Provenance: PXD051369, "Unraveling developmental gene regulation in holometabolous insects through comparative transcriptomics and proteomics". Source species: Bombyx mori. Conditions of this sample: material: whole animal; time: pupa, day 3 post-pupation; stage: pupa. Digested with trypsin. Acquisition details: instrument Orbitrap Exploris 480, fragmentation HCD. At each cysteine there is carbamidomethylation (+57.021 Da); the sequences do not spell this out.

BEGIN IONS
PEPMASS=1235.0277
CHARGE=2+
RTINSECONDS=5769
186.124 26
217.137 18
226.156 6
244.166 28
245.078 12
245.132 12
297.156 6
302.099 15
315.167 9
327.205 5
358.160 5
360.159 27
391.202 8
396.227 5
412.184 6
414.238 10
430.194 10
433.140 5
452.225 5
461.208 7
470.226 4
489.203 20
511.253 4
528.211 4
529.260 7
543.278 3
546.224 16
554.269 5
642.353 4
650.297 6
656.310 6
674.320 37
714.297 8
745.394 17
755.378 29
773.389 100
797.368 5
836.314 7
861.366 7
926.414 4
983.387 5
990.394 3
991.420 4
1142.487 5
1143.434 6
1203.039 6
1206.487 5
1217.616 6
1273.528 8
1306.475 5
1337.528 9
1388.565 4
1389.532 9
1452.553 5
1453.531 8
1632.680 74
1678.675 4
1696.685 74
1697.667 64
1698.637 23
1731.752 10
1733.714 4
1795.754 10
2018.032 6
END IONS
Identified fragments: y2 +PK 244.166, y3 +M(+15.99) 391.202, y4 +Y 554.269, y5 +C 714.297, y6 +F 861.366, y9 +SEE 1206.487, y10 +M 1337.528, y11 +D 1452.553, y13 +PF 1696.685, y14 +V 1795.754, b2 +ML 245.132, b3 +D 360.159, b4 +E 489.203, b5 +G 546.224, b6 +K 674.320, b7 +V 773.389, y2-H2O 226.156, y3-CH4SO 327.205, y5-CH4SO 650.297, y6-CH4SO 797.368, y7-CH4SO 926.414, y9-CH4SO 1142.487, y10-CH4SO 1273.528, y13-CH4SO 1632.680, y13-H2O 1678.675, y14-CH4SO 1731.752, b5-H2O 528.211, b6-H2O 656.310, b7-H2O 755.378, a2 217.137, a4 461.208, a7 745.394, p-CH4SO++ 1203.039, internal GK 186.124, internal DE 245.078, internal EGK-H2O 297.156, internal DEG 302.099, internal EGK 315.167, internal LDE 358.160, internal EGKV 414.238, internal DEGK 430.194
Rank 1: MLDEGKVPFDMSEEFCYM(+15.99)PK
Match confidence: secure
Modified residues: oxidation on M18
Formula: C108H161N23O35S4
Precursor error: +0.0 ppm
Share of listed intensity explained: 77%
Bond coverage: 14 of 19
Order taken from the database: M1-L2, P8-F9, S12-E14, P19-K20